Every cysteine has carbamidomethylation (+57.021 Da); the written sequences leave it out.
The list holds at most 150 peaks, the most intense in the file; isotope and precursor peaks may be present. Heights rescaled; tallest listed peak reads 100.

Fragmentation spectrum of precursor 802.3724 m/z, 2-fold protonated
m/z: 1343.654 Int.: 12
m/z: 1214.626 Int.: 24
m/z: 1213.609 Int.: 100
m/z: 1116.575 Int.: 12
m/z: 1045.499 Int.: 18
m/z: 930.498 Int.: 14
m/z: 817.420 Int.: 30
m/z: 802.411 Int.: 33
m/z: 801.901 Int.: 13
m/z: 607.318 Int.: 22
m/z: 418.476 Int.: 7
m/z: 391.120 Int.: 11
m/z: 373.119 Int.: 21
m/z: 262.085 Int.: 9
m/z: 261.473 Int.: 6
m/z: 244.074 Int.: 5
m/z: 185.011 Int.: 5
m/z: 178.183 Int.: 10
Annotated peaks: {"817.420": "y8", "930.498": "y9", "1116.575": "y11", "1213.609": "y12", "607.318": "y12^2+", "262.085": "b2", "244.074": "b2-H2O", "373.119": "b3-H2O"}
Sequences that fit: {"CTEPADLGNSISSPR": "highly likely"}
Formula: C64H106N20O26S; Calculated monoisotopic mass: 1602.7308 Da; Precursor mass error: -0.3 ppm; Bond coverage: 5 of 14; Protein's organism: Drosophila melanogaster; Observed mass: 1602.730 Da; Residues whose order the peaks leave open: C1-T2, A5-D6, G8-R15

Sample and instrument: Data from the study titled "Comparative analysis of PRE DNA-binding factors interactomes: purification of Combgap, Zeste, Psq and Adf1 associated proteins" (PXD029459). The sample originates from Drosophila melanogaster. Recorded for this sample: strain: S2 cells; material: nuclear extract; extract: immunoprecipitation eluate. Enzymatic digestion was performed using trypsin. Measurements were performed with Orbitrap Fusion Lumos as the instrument.